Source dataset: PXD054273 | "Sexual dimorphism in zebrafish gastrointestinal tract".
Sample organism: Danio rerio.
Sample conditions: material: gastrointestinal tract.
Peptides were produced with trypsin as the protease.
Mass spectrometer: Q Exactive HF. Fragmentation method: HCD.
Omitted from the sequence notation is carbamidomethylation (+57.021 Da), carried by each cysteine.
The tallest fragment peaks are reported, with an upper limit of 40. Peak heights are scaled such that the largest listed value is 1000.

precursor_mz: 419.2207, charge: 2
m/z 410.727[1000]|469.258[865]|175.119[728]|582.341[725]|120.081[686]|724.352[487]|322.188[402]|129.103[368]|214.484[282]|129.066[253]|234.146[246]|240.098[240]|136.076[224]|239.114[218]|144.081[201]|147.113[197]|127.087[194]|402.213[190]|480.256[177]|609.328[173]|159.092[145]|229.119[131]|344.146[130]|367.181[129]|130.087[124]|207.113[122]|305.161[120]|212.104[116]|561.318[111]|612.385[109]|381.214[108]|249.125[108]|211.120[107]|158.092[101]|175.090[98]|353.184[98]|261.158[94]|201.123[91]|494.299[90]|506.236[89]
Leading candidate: IDDLFSK
Estimated probability: 0.99
Alternatives: -
Modified residues: none; Backbone bonds with an ion: 6 of 6; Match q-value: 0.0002; From protein: Plasmalemma vesicle associated protein a (plvapa, B0BLX9); Residues whose order the peaks leave open: none
Fragment matches:
- 120.081: imm F
- 129.103: y1-H2O
- 130.087: y1-NH3
- 147.113: y1
- 201.123: a2
- 229.119: b2
- 234.146: y2
- 344.146: b3
- 381.214: y3
- 494.299: y4
- 609.328: y5
- 724.352: y6